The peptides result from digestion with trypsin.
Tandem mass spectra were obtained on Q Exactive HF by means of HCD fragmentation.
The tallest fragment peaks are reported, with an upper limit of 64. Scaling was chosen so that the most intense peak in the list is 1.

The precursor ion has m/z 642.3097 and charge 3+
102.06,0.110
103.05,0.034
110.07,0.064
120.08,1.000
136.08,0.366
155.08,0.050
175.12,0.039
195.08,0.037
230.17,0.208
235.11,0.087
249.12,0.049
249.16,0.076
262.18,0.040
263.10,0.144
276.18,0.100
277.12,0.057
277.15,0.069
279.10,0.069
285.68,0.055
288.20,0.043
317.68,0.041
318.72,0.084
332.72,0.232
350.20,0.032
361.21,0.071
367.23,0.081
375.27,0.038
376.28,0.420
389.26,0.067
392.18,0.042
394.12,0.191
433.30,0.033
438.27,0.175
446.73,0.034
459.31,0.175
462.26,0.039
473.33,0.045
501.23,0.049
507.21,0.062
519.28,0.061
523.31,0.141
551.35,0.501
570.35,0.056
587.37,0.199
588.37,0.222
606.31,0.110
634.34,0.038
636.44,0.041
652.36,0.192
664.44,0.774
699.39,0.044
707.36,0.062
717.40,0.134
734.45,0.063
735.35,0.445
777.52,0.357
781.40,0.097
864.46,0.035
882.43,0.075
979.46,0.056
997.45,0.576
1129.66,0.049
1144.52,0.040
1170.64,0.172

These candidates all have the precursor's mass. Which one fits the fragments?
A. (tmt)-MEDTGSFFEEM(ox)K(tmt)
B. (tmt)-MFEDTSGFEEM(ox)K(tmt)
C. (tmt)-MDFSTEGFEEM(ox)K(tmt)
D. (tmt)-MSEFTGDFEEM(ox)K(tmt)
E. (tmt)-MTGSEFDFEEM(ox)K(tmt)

(tmt)-MTGSEFDFEEM(ox)K(tmt), choice E. The matched b and y ions number 7 for A, 7 for B, 7 for C, 8 for D and 12 for E.

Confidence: 99%
Interpreted peaks: 120.08 is Imm-F, 997.45 is b7, 735.35 is b5, 376.28 is y1, 230.17 is cleaved tag, 652.36 is y3, 459.31 is y2-64, 523.31 is y2, 717.40 is y4-64, 102.06 is Imm-E, 606.31 is b4, 781.40 is y4, 882.43 is b6, 361.21 is b1, 707.36 is a5, 519.28 is b3, 317.68 is y3-18^2+, 1144.52 is b8, 462.26 is b2, 634.34 is y3-18, 864.46 is y5-64